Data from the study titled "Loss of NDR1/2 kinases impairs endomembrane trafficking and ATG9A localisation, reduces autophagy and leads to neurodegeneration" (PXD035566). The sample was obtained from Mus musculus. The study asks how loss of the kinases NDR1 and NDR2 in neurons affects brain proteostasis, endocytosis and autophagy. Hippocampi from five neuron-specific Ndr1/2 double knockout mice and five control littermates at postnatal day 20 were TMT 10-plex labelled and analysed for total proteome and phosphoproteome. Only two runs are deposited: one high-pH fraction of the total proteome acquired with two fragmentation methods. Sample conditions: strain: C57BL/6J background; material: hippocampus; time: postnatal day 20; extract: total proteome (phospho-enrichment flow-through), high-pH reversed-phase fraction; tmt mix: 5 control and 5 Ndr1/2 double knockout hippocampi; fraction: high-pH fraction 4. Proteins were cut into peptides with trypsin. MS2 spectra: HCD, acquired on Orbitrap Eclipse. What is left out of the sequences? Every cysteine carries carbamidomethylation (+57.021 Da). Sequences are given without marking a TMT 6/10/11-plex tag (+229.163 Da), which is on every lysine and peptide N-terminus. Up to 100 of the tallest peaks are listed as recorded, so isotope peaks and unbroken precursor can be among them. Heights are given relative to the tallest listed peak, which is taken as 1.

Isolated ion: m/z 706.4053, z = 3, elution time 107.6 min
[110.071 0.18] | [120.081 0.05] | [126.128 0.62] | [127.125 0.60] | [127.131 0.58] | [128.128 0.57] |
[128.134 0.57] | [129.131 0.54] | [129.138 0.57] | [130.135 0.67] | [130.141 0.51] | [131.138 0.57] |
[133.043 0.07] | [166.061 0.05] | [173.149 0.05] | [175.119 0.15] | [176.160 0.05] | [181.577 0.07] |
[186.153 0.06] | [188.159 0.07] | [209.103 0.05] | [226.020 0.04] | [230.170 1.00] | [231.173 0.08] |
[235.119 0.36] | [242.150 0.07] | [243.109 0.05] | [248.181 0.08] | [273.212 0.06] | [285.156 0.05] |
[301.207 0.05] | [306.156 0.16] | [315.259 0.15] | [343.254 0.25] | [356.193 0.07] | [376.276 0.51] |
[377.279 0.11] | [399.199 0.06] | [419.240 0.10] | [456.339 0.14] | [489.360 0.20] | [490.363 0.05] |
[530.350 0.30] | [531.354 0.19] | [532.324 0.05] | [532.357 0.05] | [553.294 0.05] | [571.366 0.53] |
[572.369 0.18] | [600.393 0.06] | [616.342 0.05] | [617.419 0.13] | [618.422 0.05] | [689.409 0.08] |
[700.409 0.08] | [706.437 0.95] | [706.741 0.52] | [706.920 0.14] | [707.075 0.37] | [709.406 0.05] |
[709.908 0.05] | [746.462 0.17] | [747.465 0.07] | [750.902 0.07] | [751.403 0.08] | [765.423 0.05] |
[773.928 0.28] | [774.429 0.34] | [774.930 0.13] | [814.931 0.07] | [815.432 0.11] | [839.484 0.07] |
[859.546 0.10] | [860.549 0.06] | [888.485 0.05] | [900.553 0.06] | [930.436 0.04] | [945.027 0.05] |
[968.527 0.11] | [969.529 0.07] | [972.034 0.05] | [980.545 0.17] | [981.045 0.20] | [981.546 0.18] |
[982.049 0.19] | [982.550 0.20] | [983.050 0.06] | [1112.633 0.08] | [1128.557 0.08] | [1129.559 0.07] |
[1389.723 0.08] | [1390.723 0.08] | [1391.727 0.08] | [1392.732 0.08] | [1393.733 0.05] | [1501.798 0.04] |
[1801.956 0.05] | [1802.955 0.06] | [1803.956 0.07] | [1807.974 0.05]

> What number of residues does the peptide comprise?
Number of residues: 13.

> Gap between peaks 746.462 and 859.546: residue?
A gap of 113.084 fits leucine or isoleucine (L/I), residue mass 113.084.

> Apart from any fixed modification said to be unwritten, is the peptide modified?
Nope.

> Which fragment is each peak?
230.170 cleaved tag, 130.135 reporter, 126.128 reporter, 127.125 reporter, 127.131 reporter, 128.128 reporter, 131.138 reporter, 129.138 reporter, 128.134 reporter, 129.131 reporter, 571.366 b3+, 376.276 y1+, 130.141 reporter, 774.429 y10++ isotope, 773.928 y10++, 343.254 b1+, 489.360 y2+, 572.369 b3+ isotope, 746.462 y4+, 315.259 a1+, 456.339 b2+, 617.419 y3+, 774.930 y10++ 2nd isotope, 815.432 b11++ isotope, 968.527 b6-NH3+, 377.279 y1+ isotope, 859.546 y5+, 231.173 cleaved tag isotope, 700.409 b4+, 751.403 b10++ isotope, 1128.557 b7-NH3+, 133.043 immonium C(cam), 839.484 b5-NH3+, 814.931 b11++, 1129.559 b7-NH3+ isotope, 750.902 b10++, 747.465 y4+ isotope, 969.529 b6-NH3+ isotope, 860.549 y5+ isotope, 600.393 y3-NH3+, 709.908 y9++ isotope, 618.422 y3+ isotope, 490.363 y2+ isotope, 709.406 y9++

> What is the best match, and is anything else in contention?
LIDERECLLEQIK
Chance of being right: 99%

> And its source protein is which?
Isoform 2 of Leucine-rich repeat flightless-interacting protein 1 (Lrrfip1, Q3UZ39-2), residues 481 to 493 (not unique: other genes encoding it, 3).

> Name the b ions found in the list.
b1, b2, b3, b4, b10 and b11.

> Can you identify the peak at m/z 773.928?
For m/z 773.928, the assignment is y10++: the last 10 residues (ERECLLEQIK), charge 2+.

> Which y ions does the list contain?
y1, y2, y3, y4, y5, y9 and y10.